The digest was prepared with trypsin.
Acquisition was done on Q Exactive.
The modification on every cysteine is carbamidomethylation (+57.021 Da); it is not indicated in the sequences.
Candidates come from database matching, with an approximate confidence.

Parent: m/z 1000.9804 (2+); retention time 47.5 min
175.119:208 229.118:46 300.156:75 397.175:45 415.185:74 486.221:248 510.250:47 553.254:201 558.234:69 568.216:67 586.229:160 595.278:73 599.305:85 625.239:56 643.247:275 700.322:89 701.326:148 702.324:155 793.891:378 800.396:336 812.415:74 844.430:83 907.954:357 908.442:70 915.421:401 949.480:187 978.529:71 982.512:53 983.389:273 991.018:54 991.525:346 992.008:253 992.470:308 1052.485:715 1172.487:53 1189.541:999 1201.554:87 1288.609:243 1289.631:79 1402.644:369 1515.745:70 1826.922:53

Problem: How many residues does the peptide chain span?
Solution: Residues: 17.

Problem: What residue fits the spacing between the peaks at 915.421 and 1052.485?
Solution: It works out to 137.064, which fits histidine (H) (residue mass 137.059).

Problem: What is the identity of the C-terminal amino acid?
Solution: The residue is arginine (R).

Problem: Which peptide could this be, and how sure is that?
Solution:
- ADLDALNVHHDVFYSER: 99%

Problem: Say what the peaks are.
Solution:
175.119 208 y1
229.118 46 int. DL
300.156 75 b3
397.175 45 b4-H2O
415.185 74 b4
486.221 248 b5
510.250 47 ?
553.254 201 ?
558.234 69 ?
568.216 67 ?
586.229 160 ?
595.278 73 y9^2+
599.305 85 b6
625.239 56 ?
643.247 275 ?
700.322 89 ?
701.326 148 y5
702.324 155 ?
793.891 378 y13^2+
800.396 336 y6
812.415 74 b8
844.430 83 ?
907.954 357 y15^2+
908.442 70 ?
915.421 401 y7
949.480 187 b9
978.529 71 ?
982.512 53 ?
983.389 273 ?
991.018 54 ?
991.525 346 ?
992.008 253 ?
992.470 308 prec-NH3^2+
1052.485 715 y8
1172.487 53 ?
1189.541 999 y9
1201.554 87 b11
1288.609 243 y10
1289.631 79 ?
1402.644 369 y11
1515.745 70 y12
1826.922 53 ?

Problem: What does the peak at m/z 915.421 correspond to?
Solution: The peak at m/z 915.421 comes from y7, that is, the last 7 residues (DVFYSER), charge 1+.

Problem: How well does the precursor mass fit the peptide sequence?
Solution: The theoretical value, m/z 1000.9767, yields a relative error of +3.7 ppm.

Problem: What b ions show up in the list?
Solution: b3, b4, b5, b6, b8, b9 and b11.